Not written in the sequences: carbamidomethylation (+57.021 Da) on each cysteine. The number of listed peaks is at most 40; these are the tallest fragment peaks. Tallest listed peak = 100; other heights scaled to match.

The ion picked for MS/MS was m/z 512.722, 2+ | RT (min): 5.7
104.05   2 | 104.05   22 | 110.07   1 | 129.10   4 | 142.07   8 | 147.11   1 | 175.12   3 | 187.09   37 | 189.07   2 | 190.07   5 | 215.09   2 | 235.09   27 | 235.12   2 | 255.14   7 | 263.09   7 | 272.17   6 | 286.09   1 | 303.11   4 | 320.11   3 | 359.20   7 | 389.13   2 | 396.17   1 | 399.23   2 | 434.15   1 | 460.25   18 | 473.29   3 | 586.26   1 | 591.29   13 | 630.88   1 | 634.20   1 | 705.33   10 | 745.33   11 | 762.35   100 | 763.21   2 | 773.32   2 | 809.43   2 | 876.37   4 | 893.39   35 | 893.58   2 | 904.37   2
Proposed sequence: MMGNMTSPR [0.99]
Calculated mass: 1023.4300 Da
Share of listed intensity explained: 77%
Cleavages seen: 8 of 8
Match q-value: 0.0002
Assignments:
m/z 762.35: y7
m/z 893.39: y8
m/z 235.09: a2
m/z 104.05: immonium M
m/z 460.25: y4
m/z 591.29: y5
m/z 745.33: y7-17
m/z 705.33: y6
m/z 263.09: b2
m/z 359.20: y3
m/z 255.14: y2-17
m/z 272.17: y2
m/z 303.11: int MGN
m/z 876.37: y8-17
m/z 320.11: b3
m/z 175.12: y1
m/z 189.07: int MG
m/z 434.15: b4

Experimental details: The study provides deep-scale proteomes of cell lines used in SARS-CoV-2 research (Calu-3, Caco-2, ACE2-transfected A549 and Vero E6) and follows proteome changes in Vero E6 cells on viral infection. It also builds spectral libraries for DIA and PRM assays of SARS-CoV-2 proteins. Proteins were digested with trypsin. Instrument for these spectra: Orbitrap Fusion Lumos.